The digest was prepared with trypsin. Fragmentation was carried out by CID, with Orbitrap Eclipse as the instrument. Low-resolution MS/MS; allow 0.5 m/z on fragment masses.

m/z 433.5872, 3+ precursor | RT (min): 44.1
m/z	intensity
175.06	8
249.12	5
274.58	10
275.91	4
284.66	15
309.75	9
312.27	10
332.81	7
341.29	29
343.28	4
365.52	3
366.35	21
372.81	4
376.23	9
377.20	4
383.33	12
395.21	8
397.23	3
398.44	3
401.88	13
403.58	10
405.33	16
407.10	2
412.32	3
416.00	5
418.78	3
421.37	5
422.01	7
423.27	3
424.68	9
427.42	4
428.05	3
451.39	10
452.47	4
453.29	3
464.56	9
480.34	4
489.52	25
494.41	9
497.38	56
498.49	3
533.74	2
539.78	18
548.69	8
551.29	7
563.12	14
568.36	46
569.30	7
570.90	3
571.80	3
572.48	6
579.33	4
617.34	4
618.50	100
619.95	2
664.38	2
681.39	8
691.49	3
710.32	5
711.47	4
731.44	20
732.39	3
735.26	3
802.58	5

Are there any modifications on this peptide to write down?
Yes, namely a TMTpro tag on the N-terminus.

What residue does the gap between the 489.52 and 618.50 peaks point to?
Gap of 128.98 observed, consistent with residue mass 129.04 for glutamate (E).

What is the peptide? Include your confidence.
{"[TMTpro]-ALEIANAHR": "99%"}

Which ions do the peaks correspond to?
y1 at 175.06, y5++ at 284.66, y2 at 312.27, y6++ at 341.29, b4++ or y3-NH3 at 366.35, b1 at 376.23, y3 at 383.33, b5++ at 401.88, b2 at 489.52, b7++ at 494.41, y4 at 497.38, y4 iso1 at 498.49, b8++ at 563.12, y5 at 568.36, y5 iso1 at 569.30, b3 at 618.50, y6 at 681.39, b4 at 731.44, b4 iso1 at 732.39, b5 at 802.58

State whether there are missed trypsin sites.
No missed cleavages.

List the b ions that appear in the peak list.
b1, b2, b3, b4, b5, b7 and b8.

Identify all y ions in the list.
y1, y2, y3, y4, y5 and y6.

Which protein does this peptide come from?
60 kDa heat shock protein, mitochondrial (Hspd1, P63038), residues 260 to 268.